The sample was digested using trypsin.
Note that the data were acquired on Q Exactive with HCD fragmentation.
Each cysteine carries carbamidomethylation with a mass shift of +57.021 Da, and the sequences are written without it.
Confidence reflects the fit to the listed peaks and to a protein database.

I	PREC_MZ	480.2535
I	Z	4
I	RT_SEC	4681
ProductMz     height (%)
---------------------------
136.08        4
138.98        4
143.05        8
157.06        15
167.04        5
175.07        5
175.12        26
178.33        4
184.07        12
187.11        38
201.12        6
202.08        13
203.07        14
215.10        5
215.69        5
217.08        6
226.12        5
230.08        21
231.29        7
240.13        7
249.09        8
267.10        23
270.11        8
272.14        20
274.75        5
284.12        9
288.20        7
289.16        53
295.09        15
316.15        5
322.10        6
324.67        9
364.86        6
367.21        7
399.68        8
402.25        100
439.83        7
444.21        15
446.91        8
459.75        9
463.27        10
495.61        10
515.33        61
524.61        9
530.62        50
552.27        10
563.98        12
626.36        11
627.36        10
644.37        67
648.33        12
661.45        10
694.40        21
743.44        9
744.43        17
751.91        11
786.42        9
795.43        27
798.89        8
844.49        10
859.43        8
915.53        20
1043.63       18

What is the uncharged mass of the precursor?
Take the m/z, subtract 1.00728, multiply what remains by 4, and you get 1916.985 Da.

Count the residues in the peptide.
Its length is 17 residues.

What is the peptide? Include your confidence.
NDVSDSDKKATIELLNR, probability 99%

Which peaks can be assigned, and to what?
175.12 y1 +R; 289.16 y2 +N; 402.25 y3 +L; 515.33 y4 +L; 644.37 y5 +E; 694.40 y12^2; 463.27 y12^3; 751.91 y13^2 +D; 795.43 y14^2 +S; 530.62 y14^3; 230.08 b2 +ND; 272.14 y2-17; 626.36 y5-18; 786.42 y14-18^2; 202.08 a2; 175.07 internal SD-28; 187.11 internal VS; 203.07 internal SD; 215.10 internal DV

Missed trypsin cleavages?
2; cleavage was missed after K8 and K9.